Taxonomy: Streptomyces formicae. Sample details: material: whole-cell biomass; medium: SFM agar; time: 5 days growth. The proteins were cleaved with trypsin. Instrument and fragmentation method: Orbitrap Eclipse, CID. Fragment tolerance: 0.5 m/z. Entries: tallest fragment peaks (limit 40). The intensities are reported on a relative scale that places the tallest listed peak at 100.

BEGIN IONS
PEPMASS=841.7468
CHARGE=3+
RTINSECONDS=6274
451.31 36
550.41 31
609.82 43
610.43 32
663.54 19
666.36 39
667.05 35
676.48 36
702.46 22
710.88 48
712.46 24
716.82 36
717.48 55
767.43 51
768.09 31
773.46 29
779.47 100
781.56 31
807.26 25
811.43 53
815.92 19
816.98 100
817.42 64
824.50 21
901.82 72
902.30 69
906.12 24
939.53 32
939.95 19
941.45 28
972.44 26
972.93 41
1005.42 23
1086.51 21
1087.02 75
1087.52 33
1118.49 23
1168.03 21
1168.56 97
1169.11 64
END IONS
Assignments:
ion	m/z
b10++	609.82
b11++	666.36
b12++	716.82
b16++	941.45
b17++	1005.42
b18++	1087.02
b19++	1168.03
Matches:
1) [TMTpro]-TGGNVDLGEALTDDFAQYYLG: low, 60%
Measured neutral mass: 2522.219 Da